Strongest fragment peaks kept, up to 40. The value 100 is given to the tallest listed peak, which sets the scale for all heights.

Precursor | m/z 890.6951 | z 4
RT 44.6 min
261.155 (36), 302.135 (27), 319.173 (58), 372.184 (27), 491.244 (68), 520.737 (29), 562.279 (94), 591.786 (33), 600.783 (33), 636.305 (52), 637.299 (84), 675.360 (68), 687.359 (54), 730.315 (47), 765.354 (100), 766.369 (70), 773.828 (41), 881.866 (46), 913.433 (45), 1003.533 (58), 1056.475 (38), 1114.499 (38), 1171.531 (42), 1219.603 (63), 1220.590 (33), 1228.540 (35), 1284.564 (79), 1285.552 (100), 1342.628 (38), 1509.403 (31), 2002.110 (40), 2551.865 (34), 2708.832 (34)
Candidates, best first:
  ATEVSKAPEASEAAATQASPTTQLSETQVLATENK (prob. 90%)
Share of listed intensity explained: 39% | Bond coverage: 11 of 34 | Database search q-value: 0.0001 | Protein match: Melanoma-associated antigen D1 (Maged2, Q9ER67) | Protein positions: 66-100 | Neutral mass: 3558.751 Da
Interpreted peaks: y2 = 261.155, b3 = 302.135, y3-H2O = 372.184, y4 = 491.244, y5 = 562.279, b12-H2O++ = 591.786, b12++ = 600.783, b13++ = 636.305, y6 = 675.360, b7 = 687.359, y9 = 1003.533, y11 = 1219.603, b14 = 1342.628
Looks chimeric with: FSSC(pam)GGGGGSFGAGGGFGSR/2 at m/z 890.38, with y7 = 637.299, y9 = 765.354, y12 = 1056.475, y16 = 1284.564

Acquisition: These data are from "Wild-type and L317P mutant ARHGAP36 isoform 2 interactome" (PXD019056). Source species: Mus musculus. Sample details: strain: NIH-3T3; material: fibroblast cells; treatment: retroviral transduction of ARHGAP36-LAP; time: 24 hours after transduction; medium: DMEM with 10% calf serum; extract: LAP tandem affinity purification (anti-GFP and S-protein beads), on-bead digest. Proteolytic enzyme: trypsin.